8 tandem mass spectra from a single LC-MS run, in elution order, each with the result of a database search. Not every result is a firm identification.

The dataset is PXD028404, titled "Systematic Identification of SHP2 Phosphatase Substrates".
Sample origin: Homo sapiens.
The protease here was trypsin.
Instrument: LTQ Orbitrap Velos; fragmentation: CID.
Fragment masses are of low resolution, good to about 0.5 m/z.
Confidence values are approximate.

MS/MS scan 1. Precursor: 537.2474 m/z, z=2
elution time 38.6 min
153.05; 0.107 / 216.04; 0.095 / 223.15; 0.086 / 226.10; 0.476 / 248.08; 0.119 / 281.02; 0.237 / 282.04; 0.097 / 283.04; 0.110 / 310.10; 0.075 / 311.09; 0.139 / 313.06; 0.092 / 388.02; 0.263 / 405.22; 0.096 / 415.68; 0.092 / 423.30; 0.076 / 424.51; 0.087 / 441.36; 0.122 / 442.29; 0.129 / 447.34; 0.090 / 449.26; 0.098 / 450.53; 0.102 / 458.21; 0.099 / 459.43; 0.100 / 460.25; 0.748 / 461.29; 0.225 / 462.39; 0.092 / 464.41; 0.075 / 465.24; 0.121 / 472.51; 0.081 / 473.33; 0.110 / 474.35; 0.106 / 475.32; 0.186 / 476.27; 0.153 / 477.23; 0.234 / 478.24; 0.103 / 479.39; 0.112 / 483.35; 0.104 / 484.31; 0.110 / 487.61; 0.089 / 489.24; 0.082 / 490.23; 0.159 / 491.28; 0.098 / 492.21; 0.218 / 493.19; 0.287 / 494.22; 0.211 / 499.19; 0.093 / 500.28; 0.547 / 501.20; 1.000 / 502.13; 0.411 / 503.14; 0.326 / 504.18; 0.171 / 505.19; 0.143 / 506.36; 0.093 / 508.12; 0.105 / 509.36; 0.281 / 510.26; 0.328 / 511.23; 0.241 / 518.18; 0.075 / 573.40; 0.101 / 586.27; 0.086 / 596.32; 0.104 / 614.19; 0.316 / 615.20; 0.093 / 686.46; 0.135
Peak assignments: 248.08 (y2); 460.25 (y4); 573.40 (y5); 686.46 (y6); 388.02 (b3); 501.20 (b4); 614.19 (b5); 461.29 (y4 M+1); 502.13 (b4 M+1); 615.20 (b5 M+1)
First choice: SGY(ph)LLPDTK
Confidence in the match: 0.99
Chemical formula: C45H73N10O18P
Theoretical neutral mass: 1072.4842 Da
Share of listed intensity explained: 30%
Taxon: Homo sapiens

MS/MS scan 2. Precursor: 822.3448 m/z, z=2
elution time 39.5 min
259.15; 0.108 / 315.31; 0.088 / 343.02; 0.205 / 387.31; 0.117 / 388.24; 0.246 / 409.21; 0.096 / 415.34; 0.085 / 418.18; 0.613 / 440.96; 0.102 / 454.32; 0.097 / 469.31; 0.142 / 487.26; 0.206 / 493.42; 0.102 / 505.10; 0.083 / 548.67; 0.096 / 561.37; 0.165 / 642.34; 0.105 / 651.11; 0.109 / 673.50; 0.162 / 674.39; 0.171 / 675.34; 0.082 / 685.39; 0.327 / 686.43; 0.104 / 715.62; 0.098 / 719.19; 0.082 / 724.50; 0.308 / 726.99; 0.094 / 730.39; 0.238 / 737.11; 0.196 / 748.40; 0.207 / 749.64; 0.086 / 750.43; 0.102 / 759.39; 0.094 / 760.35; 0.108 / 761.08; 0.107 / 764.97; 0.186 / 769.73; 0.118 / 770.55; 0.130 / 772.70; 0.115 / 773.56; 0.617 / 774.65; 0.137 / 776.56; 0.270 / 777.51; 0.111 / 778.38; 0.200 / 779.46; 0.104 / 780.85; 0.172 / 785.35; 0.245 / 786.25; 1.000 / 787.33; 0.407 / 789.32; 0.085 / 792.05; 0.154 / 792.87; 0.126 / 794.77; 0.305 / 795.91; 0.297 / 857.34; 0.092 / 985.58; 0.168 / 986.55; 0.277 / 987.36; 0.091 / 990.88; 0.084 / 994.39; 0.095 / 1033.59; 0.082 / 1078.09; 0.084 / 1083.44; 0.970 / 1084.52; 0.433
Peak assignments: 685.39 (y5); 857.34 (y7); 986.55 (y8); 1083.44 (y9); 561.37 (b5); 759.39 (y7-H3PO4); 985.58 (y9-H3PO4); 415.34 (b4-H2O); 773.56 (parent-H3PO4^2); 686.43 (y5 M+1); 987.36 (y8 M+1); 1084.52 (y9 M+1)
First choice: FGVEQPEGDEDLT(ph)K
Confidence in the match: 0.90
Chemical formula: C67H103N16O30P
Theoretical neutral mass: 1642.6764 Da
Share of listed intensity explained: 27%
Taxon: Homo sapiens

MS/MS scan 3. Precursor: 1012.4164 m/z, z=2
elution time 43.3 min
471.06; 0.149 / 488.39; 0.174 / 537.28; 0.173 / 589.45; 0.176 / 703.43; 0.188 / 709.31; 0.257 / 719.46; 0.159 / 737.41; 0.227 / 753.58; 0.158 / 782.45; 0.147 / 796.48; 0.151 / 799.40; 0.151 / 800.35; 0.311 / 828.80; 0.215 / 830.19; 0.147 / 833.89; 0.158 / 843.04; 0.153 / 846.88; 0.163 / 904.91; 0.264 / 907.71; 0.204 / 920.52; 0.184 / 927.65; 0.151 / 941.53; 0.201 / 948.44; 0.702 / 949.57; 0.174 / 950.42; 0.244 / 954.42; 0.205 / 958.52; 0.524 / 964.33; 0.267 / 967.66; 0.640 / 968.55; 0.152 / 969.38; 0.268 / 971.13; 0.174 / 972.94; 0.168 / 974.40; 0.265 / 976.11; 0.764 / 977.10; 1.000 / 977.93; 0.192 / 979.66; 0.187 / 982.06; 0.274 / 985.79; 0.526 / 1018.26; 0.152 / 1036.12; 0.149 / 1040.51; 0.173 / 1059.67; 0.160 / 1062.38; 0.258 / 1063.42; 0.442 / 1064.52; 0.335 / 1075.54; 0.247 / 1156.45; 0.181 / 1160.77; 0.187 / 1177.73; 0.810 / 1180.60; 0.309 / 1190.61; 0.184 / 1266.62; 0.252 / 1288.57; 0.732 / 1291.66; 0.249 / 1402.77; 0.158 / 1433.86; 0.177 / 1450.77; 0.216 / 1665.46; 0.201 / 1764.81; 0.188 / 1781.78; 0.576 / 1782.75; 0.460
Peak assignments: 488.39 (y4); 948.44 (y8); 1063.42 (y9); 1177.73 (y10); 1665.46 (b13); 1764.81 (b14); 589.45 (y5 or y10^2); 949.57 (y8 M+1); 1064.52 (y9 M+1)
First choice: ETVY[+79.9663]C[+58.0055]LNDDDETEVLK
Confidence in the match: 0.50
Other candidates: ET[+79.9663]VYC[+58.0055]LNDDDETEVLK (prob. 0.35)
The fragments leave the site open.
Taxon: Homo sapiens

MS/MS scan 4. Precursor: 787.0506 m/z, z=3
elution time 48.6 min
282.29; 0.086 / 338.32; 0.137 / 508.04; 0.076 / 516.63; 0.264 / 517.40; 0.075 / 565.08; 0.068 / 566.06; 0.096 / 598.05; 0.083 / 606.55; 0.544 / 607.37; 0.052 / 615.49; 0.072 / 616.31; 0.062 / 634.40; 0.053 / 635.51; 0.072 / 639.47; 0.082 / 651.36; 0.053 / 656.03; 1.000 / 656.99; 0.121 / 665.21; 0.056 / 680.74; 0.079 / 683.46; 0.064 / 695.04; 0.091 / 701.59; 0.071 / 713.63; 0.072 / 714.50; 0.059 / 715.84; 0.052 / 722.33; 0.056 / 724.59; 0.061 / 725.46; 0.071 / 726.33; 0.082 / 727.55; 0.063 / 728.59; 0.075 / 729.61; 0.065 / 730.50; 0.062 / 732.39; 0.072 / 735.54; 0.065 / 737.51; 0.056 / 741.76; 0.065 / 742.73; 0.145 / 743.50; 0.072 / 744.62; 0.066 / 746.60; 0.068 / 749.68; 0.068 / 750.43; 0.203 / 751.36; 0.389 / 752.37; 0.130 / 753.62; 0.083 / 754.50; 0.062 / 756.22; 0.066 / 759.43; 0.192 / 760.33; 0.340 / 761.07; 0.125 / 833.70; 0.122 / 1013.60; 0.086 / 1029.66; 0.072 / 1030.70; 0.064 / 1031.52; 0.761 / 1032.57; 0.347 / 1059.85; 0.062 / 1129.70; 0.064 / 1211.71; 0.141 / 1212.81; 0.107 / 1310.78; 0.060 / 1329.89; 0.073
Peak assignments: 1031.52 (y9); 566.06 (y10^2); 701.59 (y13^2); 1029.66 (b9); 615.49 (b11^2); 735.54 (y7-H3PO4); 1013.60 (y9-H2O); 338.32 (b3-H2O); 1211.71 (b11-H2O); 606.55 (b11-H2O^2); 656.03 (b12-H2O^2); 516.63 (y9^2 or y10-H3PO4^2); 1032.57 (y9 M+1); 1212.81 (b11-H2O M+1)
First choice: LLEENETEAVTVPTPS(ph)PTPVR
Confidence in the match: 0.40
Other candidates: LLEENETEAVTVPT(ph)PSPTPVR (prob. 0.25); LLEENETEAVTVPTPSPT(ph)PVR (prob. 0.25)
The fragments leave the site open.
Taxon: Homo sapiens

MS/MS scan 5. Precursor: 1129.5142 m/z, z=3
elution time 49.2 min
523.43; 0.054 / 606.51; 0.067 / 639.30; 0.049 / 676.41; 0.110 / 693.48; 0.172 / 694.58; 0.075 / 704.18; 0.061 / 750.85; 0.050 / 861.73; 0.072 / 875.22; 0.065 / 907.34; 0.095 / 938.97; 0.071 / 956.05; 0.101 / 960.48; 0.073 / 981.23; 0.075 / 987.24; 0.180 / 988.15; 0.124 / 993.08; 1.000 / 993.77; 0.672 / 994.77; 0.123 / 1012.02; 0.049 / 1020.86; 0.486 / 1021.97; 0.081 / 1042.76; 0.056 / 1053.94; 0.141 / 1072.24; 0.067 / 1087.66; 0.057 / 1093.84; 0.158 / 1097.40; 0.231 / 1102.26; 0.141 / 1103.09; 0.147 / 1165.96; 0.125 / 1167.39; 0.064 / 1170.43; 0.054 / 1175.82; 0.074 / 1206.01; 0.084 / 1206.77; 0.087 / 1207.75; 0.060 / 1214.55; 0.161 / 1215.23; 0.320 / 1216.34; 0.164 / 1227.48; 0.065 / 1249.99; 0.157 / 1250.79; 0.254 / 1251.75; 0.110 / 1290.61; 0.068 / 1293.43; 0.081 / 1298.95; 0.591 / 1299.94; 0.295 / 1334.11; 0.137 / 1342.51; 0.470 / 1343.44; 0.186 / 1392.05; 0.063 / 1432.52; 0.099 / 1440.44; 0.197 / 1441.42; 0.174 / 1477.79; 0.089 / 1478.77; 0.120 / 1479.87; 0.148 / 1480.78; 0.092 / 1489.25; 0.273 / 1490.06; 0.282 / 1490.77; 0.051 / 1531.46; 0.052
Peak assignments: 523.43 (y5); 1293.43 (y11); 1477.79 (y13); 1053.94 (y18^2); 1102.26 (y19^2); 1165.96 (y20^2); 1214.55 (y21^2); 1249.99 (y22^2); 1298.95 (y23^2); 1342.51 (y24^2); 1392.05 (y25^2); 1440.44 (y26^2); 993.08 (y27^3); 704.18 (b6); 1432.52 (b25^2); 1479.87 (y27-H2O^2); 1020.86 (y28-H3PO4^3); 606.51 (b6-H3PO4); 693.48 (b7-H3PO4); 694.58 (b7-H3PO4 M+1)
First choice: TQT(ph)PPVSPAPQPTEERLPSSPVY(ph)EDAASFK
Confidence in the match: 0.65
Other candidates: T(ph)QTPPVSPAPQPTEERLPSSPVY(ph)EDAASFK (prob. 0.10); something unlisted (prob. 0.25)
The fragments leave the site open.

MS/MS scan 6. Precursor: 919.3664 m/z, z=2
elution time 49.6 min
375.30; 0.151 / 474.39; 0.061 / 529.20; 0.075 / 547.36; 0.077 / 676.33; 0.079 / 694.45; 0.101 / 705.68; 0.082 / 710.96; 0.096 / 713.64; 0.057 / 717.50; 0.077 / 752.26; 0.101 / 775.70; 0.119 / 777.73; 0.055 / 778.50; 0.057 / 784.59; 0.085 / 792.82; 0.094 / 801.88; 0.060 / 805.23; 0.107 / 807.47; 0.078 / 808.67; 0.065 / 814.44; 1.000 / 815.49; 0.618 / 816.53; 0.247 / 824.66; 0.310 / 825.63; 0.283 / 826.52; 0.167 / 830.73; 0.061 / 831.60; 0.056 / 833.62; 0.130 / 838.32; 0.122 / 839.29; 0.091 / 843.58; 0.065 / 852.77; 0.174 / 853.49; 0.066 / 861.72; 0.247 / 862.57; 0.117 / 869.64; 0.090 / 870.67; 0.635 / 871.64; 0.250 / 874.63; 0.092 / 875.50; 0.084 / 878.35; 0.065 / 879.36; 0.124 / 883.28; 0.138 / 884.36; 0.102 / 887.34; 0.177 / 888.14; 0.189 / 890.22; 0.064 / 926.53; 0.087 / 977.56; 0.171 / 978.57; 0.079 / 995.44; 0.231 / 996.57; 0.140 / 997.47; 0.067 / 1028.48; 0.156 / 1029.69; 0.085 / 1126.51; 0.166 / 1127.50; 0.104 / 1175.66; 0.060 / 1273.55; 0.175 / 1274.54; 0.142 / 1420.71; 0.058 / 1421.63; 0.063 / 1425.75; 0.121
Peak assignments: 375.30 (y3); 474.39 (y4); 717.50 (y5); 814.44 (y6); 995.44 (y7); 1126.51 (y8); 1273.55 (y9); 1420.71 (y10); 710.96 (y10^2); 833.62 (y13^2); 843.58 (b8); 1028.48 (y8-H3PO4); 1175.66 (y9-H3PO4); 784.59 (y13-H3PO4^2); 824.66 (y13-H2O^2); 547.36 (b6-H2O); 926.53 (b9-H3PO4); 870.67 (parent-H3PO4^2); 815.49 (y6 M+1); 996.57 (y7 M+1); 1127.50 (y8 M+1); 1274.54 (y9 M+1); 1421.63 (y10 M+1)
First choice: TAGTSFM(ox)MT(ph)PY(ph)VVTR
Confidence in the match: 0.98
Chemical formula: C73H118N18O29P2S2
Theoretical neutral mass: 1836.7229 Da
Share of listed intensity explained: 50%

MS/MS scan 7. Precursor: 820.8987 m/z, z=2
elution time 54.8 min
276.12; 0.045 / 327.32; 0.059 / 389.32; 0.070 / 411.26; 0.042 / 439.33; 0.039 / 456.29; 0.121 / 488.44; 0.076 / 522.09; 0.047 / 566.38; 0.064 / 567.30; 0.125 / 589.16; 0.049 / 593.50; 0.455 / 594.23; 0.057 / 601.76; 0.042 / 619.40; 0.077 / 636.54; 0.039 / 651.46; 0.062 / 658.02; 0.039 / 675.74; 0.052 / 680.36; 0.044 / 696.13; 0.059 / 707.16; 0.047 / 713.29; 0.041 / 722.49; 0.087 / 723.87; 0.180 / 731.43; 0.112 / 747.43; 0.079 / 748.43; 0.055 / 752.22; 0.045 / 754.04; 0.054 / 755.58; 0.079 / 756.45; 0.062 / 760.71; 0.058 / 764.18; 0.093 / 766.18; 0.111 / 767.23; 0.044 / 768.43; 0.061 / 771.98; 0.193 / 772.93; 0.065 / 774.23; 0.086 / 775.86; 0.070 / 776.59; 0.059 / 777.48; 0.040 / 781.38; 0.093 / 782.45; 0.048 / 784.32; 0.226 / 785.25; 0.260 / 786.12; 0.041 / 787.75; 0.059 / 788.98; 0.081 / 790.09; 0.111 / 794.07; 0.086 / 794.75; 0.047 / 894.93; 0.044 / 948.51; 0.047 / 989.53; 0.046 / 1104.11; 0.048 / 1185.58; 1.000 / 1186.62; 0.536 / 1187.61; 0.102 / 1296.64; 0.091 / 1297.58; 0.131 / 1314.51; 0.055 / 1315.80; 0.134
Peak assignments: 276.12 (y2); 389.32 (y3); 488.44 (y4); 1185.58 (y9); 593.50 (y9^2); 1314.51 (y10); 658.02 (y10^2); 764.18 (y12^2); 327.32 (b3); 456.29 (b4); 1296.64 (y10-H2O); 1297.58 (y10-NH3); 439.33 (b4-NH3); 1186.62 (y9 M+1)
First choice: LNVEPDY(ph)LEVLEK
Confidence in the match: 0.95
Chemical formula: C71H114N15O27P
Theoretical neutral mass: 1639.7746 Da
Share of listed intensity explained: 42%
Taxon: Homo sapiens

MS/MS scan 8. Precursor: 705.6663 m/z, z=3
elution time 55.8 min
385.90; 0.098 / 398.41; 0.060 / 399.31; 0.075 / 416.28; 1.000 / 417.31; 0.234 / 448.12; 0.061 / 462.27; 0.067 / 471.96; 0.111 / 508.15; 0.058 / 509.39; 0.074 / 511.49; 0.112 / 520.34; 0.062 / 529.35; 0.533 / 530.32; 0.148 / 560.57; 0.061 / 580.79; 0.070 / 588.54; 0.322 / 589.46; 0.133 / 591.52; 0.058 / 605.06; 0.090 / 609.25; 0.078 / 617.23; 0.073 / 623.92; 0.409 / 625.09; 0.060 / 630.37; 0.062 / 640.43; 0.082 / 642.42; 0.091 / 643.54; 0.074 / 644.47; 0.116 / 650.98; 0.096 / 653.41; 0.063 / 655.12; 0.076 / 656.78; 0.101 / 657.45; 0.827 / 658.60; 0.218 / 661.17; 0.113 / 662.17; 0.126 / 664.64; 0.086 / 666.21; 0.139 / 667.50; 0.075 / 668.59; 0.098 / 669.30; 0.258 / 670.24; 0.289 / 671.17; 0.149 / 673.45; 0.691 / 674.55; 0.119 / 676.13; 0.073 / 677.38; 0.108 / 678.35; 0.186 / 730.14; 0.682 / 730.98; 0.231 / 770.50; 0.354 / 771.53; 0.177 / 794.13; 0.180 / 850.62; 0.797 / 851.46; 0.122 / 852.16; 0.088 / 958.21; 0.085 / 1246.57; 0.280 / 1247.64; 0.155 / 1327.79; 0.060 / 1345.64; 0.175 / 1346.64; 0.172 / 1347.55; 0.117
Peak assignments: 416.28 (y4); 529.35 (y5); 657.45 (y6); 770.50 (y7); 385.90 (y7^2); 958.21 (y17^2); 520.34 (b5); 617.23 (b6); 588.54 (b10^2); 1246.57 (b11); 623.92 (b11^2); 1345.64 (b12); 673.45 (b12^2); 730.14 (b13^2); 794.13 (b14^2); 850.62 (b15^2); 398.41 (y4-H2O); 399.31 (y4-NH3); 417.31 (y4 M+1); 530.32 (y5 M+1); 658.60 (y6 M+1); 771.53 (y7 M+1); 1247.64 (b11 M+1); 1346.64 (b12 M+1)
First choice: SIGM(ox)DPSDIY(ph)AVIQIPGSR
Confidence in the match: 0.50
Other candidates: SIGM(ox)DPS(ph)DIYAVIQIPGSR (prob. 0.35); S(ph)IGM(ox)DPSDIYAVIQIPGSR (prob. 0.05)
The fragments leave the site open.
Taxon: Homo sapiens